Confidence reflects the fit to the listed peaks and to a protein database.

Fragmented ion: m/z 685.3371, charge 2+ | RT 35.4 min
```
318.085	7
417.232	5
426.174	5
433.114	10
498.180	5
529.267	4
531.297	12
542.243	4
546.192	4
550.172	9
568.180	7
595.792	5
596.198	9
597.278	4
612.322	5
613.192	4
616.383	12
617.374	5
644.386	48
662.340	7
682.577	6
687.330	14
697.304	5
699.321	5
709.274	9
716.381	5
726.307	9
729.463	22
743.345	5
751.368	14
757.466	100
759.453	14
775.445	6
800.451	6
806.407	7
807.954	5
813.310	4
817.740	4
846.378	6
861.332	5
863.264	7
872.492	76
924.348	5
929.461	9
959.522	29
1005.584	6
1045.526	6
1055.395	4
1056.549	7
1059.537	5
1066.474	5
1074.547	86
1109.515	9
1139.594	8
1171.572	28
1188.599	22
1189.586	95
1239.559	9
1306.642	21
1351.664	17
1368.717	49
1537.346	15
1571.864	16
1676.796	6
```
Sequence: IFRNILDSDNY
Confidence: 99%
Mods: none
Molecular formula: C61H92N16O20
Calculated mass: 1368.6674 Da
Precursor error: -5.6 ppm
Backbone bonds with an ion: 8 of 10
Organism: Homo sapiens
Measured neutral mass: 1368.660 Da
Order not shown by the fragments: I1-F2, R3-N4
Ions assigned:
498.180	y4
1109.515	y9
531.297	b4
644.386	b5
757.466	b6
872.492	b7
959.522	b8
1074.547	b9
1188.599	b10
1239.559	y10-NH3
1056.549	b9-H2O
529.267	b9-NH3²⁺
1171.572	b10-NH3
616.383	a5
729.463	a6
318.085	int DSD

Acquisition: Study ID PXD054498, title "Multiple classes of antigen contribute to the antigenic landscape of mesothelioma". The sample was obtained from Homo sapiens. Sample conditions: material: pleural effusion cells; clinical group: epithelioid malignant pleural mesothelioma; extract: HLA class I peptides (W6/32 immunoprecipitation). Digestion protocol: none (no protease). Instrument = Bruker Daltonics timsTOF series.